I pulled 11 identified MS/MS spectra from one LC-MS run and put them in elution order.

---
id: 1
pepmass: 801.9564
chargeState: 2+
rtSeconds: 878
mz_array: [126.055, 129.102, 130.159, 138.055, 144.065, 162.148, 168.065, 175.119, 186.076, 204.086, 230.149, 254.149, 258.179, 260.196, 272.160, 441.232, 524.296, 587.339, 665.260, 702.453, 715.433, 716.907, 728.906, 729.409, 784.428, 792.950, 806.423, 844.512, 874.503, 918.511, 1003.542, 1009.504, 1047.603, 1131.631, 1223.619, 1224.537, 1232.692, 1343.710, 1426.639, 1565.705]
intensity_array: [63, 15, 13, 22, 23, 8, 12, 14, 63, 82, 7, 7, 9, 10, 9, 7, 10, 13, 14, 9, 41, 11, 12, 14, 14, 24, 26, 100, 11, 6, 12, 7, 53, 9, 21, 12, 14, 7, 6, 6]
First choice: VATVTKEGDAKKDLK
Estimated probability: 99%
Mods: none; Chemical formula: C69H123N19O24; Calculated mass: 1601.8988 Da; Precursor error: -0.4 ppm; Observed mass: 1601.898 Da; Order not shown by the fragments: V1-A2, G8-D9, A10-D13
Fragment matches: 260.20 [y2]; 702.45 [y6]; 874.50 [y8]; 1003.54 [y9]; 1131.63 [y10]; 1232.69 [y11]; 716.91 [y13++]; 272.16 [b3]; 729.41 [b7]; 1343.71 [b13]; 728.91 [b14++]; 129.10 [y1-H2O]; 254.15 [b3-H2O]; 792.95 [prec-H2O++]

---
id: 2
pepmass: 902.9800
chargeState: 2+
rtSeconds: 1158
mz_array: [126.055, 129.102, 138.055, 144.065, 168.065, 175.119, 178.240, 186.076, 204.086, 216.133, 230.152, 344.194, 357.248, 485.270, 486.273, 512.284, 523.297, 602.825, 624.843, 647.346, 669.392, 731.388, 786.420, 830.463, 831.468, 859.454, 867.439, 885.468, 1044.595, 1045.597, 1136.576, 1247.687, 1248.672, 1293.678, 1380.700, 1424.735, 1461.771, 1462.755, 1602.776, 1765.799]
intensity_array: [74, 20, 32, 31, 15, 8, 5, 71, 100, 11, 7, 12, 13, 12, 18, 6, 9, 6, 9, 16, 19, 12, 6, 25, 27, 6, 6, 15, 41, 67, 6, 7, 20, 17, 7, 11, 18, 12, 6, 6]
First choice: SKQPAPQQEAAPSQPLK
Estimated probability: 90%
Mods: none; Chemical formula: C78H129N23O26; Calculated mass: 1803.9479 Da; Precursor error: -1.4 ppm; Observed mass: 1803.945 Da; Order not shown by the fragments: P4-A5, P6-A11, P12-Q14, P15-K17
Fragment matches: 357.25 [y3]; 669.39 [y6]; 1293.68 [y12]; 647.35 [y12++]; 1461.77 [y14]; 731.39 [y14++]; 859.45 [y16++]; 216.13 [b2]; 344.19 [b3]; 512.28 [b5]; 1136.58 [b11]; 129.10 [y1-H2O]; 786.42 [y15-H2O++]

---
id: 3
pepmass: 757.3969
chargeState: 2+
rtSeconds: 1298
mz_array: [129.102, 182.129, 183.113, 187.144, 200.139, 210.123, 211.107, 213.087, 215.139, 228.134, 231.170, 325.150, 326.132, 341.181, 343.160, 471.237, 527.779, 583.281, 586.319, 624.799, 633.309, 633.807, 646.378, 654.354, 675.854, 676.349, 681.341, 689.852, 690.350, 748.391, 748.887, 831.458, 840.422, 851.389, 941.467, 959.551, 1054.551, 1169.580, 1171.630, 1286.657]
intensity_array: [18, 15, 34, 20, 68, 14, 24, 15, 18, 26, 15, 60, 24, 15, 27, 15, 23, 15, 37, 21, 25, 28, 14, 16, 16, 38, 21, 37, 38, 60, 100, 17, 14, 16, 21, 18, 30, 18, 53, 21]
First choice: QVDPDKGQKGETIV
Estimated probability: 90%
Mods: none; Chemical formula: C64H108N18O24; Calculated mass: 1512.7784 Da; Precursor error: +0.6 ppm; Observed mass: 1512.779 Da; Order not shown by the fragments: Q1-V2, P4-D5, G7-Q8, K9-T12, I13-V14
Fragment matches: 231.17 [y2]; 646.38 [y6]; 831.46 [y8]; 959.55 [y9]; 1171.63 [y11]; 586.32 [y11++]; 1286.66 [y12]; 228.13 [b2]; 343.16 [b3]; 210.12 [b2-H2O]; 211.11 [b2-NH3]; 325.15 [b3-H2O]; 326.13 [b3-NH3]; 851.39 [b8-NH3]; 583.28 [b11-NH3++]; 633.31 [b12-H2O++]; 633.81 [b12-NH3++]; 689.85 [b13-H2O++]; 200.14 [a2]; 748.39 [prec-H2O++]; 748.89 [prec-NH3++]; 187.14 [int(TI-CO)]; 213.09 [int(DP)]; 215.14 [int(TI)]; 341.18 [int(PDK)]; 654.35 [int(PDKGQK)]; 690.35 [b13-H2O++ isotope]

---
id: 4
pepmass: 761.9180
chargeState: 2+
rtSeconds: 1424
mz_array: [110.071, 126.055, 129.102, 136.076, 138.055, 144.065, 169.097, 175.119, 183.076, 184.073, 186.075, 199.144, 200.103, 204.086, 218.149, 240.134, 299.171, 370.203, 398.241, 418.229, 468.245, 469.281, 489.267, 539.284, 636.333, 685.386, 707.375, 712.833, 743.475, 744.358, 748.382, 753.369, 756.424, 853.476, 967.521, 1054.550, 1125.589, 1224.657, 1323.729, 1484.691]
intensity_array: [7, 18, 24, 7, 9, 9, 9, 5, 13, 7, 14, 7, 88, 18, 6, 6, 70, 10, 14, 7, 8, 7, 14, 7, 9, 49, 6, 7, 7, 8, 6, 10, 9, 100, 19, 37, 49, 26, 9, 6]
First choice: AQVVASNPAPVAAEAK
Estimated probability: 99%
Mods: none; Chemical formula: C66H111N19O22; Calculated mass: 1521.8151 Da; Precursor error: +4.2 ppm; Observed mass: 1521.821 Da; Order not shown by the fragments: A1-Q2, P10-V11, A13-E14, A15-K16
Fragment matches: 218.15 [y2]; 418.23 [y4]; 489.27 [y5]; 685.39 [y7]; 756.42 [y8]; 853.48 [y9]; 967.52 [y10]; 1054.55 [y11]; 1125.59 [y12]; 1224.66 [y13]; 1323.73 [y14]; 200.10 [b2]; 299.17 [b3]; 398.24 [b4]; 469.28 [b5]; 129.10 [y1-H2O]; 370.20 [y8-NH3++]; 183.08 [b2-NH3]; 539.28 [b6-NH3]; 169.10 [int(PA)]; 199.14 [int(VV)]; 468.25 [int(PVAAE)]

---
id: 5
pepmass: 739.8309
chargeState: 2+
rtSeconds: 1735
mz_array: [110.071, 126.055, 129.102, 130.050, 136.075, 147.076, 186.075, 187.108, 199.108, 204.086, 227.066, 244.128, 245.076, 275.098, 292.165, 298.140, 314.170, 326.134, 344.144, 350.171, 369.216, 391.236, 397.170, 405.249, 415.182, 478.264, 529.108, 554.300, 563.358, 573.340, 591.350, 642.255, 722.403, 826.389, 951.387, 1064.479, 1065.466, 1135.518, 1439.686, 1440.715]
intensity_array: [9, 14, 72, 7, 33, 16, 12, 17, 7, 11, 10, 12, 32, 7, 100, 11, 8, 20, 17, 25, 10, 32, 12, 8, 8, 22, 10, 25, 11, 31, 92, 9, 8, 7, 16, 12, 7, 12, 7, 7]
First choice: EDVALNENHFYQ
Estimated probability: 90%
Mods: none; Chemical formula: C65H91N17O23; Calculated mass: 1477.6474 Da; Precursor error: -0.1 ppm; Observed mass: 1477.647 Da; Order not shown by the fragments: E1-D2, N6-Y11
Fragment matches: 147.08 [y1]; 951.39 [y7]; 1064.48 [y8]; 1135.52 [y9]; 245.08 [b2]; 344.14 [b3]; 415.18 [b4]; 130.05 [y1-NH3]; 227.07 [b2-H2O]; 326.13 [b3-H2O]; 397.17 [b4-H2O]; 110.07 [imm(H)]; 136.08 [imm(Y)]

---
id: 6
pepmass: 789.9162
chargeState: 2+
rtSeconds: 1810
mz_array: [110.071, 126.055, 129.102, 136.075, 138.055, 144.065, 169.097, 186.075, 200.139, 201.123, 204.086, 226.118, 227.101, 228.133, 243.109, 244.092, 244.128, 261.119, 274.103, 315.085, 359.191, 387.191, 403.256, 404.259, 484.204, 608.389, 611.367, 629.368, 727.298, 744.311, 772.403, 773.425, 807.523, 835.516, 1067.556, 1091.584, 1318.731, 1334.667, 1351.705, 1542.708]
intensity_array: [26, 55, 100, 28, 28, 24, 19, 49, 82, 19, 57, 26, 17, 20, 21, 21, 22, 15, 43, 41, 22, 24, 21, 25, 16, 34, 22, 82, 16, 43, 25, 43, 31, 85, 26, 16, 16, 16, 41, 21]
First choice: NIPQRLLPQEEQN
Estimated probability: 90%
Mods: none; Chemical formula: C67H111N21O23; Calculated mass: 1577.8162 Da; Precursor error: +1.1 ppm; Observed mass: 1577.818 Da; Order not shown by the fragments: N1-I2, P3-L7, P8-E11, Q12-N13
Fragment matches: 261.12 [y2]; 744.31 [y6]; 1351.71 [y11]; 228.13 [b2]; 835.52 [b7]; 1318.73 [b11]; 243.11 [y2-H2O]; 244.09 [y2-NH3]; 727.30 [y6-NH3]; 1334.67 [y11-NH3]; 200.14 [a2]; 807.52 [a7]; 484.20 [int(PQEE)]; 608.39 [int(PQRLL)]

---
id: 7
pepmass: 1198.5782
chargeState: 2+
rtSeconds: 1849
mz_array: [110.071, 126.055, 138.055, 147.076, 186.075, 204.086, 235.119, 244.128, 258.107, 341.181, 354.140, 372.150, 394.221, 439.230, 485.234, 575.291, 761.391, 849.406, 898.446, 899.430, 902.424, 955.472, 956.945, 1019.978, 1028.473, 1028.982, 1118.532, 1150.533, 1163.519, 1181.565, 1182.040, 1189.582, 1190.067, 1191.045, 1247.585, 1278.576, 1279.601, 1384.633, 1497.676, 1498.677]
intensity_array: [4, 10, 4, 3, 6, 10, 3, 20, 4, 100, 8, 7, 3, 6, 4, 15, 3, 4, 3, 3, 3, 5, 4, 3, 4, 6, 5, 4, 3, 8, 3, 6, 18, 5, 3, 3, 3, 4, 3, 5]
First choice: EQNIVDSINHQYGHSVPHPPQ
Estimated probability: 99%
Mods: none; Chemical formula: C104H154N32O34; Calculated mass: 2395.1305 Da; Precursor error: +4.7 ppm; Observed mass: 2395.142 Da; Order not shown by the fragments: E1-Q2, V5-D6, S7-I8, N9-H10, S15-V16, P17-H18
Fragment matches: 147.08 [y1]; 244.13 [y2]; 341.18 [y3]; 575.29 [y5]; 761.39 [y7]; 898.45 [y8]; 955.47 [y9]; 1118.53 [y10]; 1497.68 [y13]; 849.41 [y15++]; 258.11 [b2]; 372.15 [b3]; 485.23 [b4]; 1150.53 [b10]; 1498.68 [b13]; 1028.47 [b18++]; 354.14 [b3-H2O]; 902.42 [b16-H2O++]; 1019.98 [b18-NH3++]; 235.12 [int(PH)]; 110.07 [imm(H)]; 1028.98 [b18++ isotope]

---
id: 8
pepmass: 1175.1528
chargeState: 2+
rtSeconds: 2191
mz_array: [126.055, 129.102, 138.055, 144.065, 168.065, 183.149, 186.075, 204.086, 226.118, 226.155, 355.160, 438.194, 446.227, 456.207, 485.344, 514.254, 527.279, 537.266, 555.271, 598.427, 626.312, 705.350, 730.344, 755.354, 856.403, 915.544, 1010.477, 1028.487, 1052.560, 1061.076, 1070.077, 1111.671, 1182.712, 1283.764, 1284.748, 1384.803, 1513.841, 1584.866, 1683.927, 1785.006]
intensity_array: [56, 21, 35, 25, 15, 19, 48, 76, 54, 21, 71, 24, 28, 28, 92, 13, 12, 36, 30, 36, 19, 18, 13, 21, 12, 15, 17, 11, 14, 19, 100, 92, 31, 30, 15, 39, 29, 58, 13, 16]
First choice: PIPQETVAETTAPVTTDIPKIK
Estimated probability: 99%
Mods: none; Chemical formula: C105H177N25O35; Calculated mass: 2348.2839 Da; Precursor error: +3.0 ppm; Observed mass: 2348.291 Da; Order not shown by the fragments: P1-I2, P3-E5, P13-V14, T15-D17, P19-K22
Fragment matches: 485.34 [y4]; 598.43 [y5]; 915.54 [y8]; 1111.67 [y10]; 1182.71 [y11]; 1283.76 [y12]; 1384.80 [y13]; 1513.84 [y14]; 1584.87 [y15]; 1683.93 [y16]; 1785.01 [y17]; 1070.08 [y20++]; 129.10 [y1-H2O]; 1061.08 [y20-H2O++]; 183.15 [a2]; 226.12 [int(PQ)]; 226.16 [int(PK)]; 355.16 [int(PQE)]; 456.21 [int(PQET)]; 514.25 [int(PVTTD)]; 626.31 [int(PQETVA)]

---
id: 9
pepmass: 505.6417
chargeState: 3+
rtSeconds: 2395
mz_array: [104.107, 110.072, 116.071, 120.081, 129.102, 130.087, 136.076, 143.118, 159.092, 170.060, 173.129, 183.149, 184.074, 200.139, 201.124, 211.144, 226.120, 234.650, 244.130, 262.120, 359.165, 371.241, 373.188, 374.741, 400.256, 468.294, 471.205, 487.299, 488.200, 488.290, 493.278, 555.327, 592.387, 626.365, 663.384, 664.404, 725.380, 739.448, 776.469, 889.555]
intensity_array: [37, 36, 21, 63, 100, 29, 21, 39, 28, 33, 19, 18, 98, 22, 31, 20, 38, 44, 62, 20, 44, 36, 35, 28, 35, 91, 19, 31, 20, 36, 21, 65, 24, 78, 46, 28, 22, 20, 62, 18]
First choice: GLILHEIIASPPVR
Estimated probability: 90%
Mods: none; Chemical formula: C70H119N19O18; Calculated mass: 1513.8980 Da; Precursor error: +3.4 ppm; Observed mass: 1513.903 Da; Order not shown by the fragments: G1-E6, P12-R14
Fragment matches: 371.24 [y3]; 468.29 [y4]; 234.65 [y4++]; 555.33 [y5]; 626.37 [y6]; 739.45 [y7]; 663.38 [b6]; 776.47 [b7]; 889.56 [b8]; 143.12 [a2]; 493.28 [int(ILHE)]; 110.07 [imm(H)]

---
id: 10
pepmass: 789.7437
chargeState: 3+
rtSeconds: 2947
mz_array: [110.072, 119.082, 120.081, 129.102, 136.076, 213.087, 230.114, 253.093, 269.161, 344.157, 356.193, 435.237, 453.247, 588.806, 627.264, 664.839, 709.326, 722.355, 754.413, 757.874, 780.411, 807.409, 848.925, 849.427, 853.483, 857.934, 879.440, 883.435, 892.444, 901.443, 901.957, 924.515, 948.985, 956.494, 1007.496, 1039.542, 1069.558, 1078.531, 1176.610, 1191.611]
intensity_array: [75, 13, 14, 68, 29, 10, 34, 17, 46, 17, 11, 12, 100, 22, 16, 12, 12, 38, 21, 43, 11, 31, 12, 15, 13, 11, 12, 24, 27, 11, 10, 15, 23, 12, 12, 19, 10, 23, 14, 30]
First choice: TQNLDHVAQAIHDAVTSIPSHL
Estimated probability: 99%
Mods: none; Chemical formula: C102H163N31O34; Calculated mass: 2366.1979 Da; Precursor error: +4.8 ppm; Observed mass: 2366.209 Da; Order not shown by the fragments: T1-Q2, L4-H6, H21-L22
Fragment matches: 269.16 [y2]; 356.19 [y3]; 453.25 [y4]; 754.41 [y7]; 853.48 [y8]; 924.52 [y9]; 1039.54 [y10]; 1176.61 [y11]; 588.81 [y11++]; 780.41 [y15++]; 1069.56 [y20++]; 230.11 [b2]; 344.16 [b3]; 709.33 [b6]; 879.44 [b8]; 1007.50 [b9]; 1078.53 [b10]; 1191.61 [b11]; 664.84 [b12++]; 722.36 [b13++]; 757.87 [b14++]; 807.41 [b15++]; 857.93 [b16++]; 901.44 [b17++]; 435.24 [y4-H2O]; 213.09 [b2-NH3]; 848.93 [b16-H2O++]; 849.43 [b16-NH3++]; 892.44 [b17-H2O++]; 948.99 [b18-H2O++]; 253.09 [int(DH)]; 110.07 [imm(H)]

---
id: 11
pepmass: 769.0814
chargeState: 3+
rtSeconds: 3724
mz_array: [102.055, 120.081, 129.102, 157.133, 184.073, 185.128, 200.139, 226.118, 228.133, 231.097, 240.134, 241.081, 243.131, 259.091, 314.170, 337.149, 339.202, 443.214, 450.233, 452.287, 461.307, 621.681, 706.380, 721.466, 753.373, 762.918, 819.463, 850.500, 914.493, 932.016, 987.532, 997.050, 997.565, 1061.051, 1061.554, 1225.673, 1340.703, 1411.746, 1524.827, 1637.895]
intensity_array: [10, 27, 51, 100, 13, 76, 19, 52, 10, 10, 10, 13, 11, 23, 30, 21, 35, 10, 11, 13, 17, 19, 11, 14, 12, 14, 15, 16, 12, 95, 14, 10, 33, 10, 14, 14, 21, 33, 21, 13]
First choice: ALEEPQLLADDIFEFLSKVK
Estimated probability: 99%
Mods: none; Chemical formula: C107H169N23O33; Calculated mass: 2304.2253 Da; Precursor error: -1.3 ppm; Observed mass: 2304.222 Da; Order not shown by the fragments: A1-L2, P5-Q6, D11-I12, F15-L16, S17-K20
Fragment matches: 461.31 [y4]; 721.47 [y6]; 850.50 [y7]; 997.57 [y8]; 1225.67 [y10]; 1340.70 [y11]; 1411.75 [y12]; 706.38 [y12++]; 1524.83 [y13]; 762.92 [y13++]; 1637.90 [y14]; 819.46 [y14++]; 932.02 [y16++]; 1061.05 [y18++]; 185.13 [b2]; 314.17 [b3]; 443.21 [b4]; 129.10 [y1-H2O]; 987.53 [y17-H2O++]; 157.13 [a2]; 226.12 [int(PQ)]; 231.10 [int(EE-CO)]; 241.08 [int(EE-H2O)]; 243.13 [int(LE)]; 259.09 [int(EE)]; 339.20 [int(PQL)]; 452.29 [int(PQLL)]; 102.06 [imm(E)]; 120.08 [imm(F)]; 1061.55 [y18++ isotope]

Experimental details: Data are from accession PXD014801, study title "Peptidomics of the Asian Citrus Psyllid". This one is from Diaphorina citri. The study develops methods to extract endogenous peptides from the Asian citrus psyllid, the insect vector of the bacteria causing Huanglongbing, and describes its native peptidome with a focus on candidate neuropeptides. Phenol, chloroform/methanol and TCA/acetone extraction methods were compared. Peptides extracted with phenol, chloroform/methanol or TCA/acetone methods, separated by centrifugal ultrafiltration, desalted, and analysed by high-resolution LC-MS/MS on an Orbitrap Fusion Lumos. Was there a digestion step? No, the peptides were measured without protease treatment. MS instrument: Orbitrap Fusion Lumos.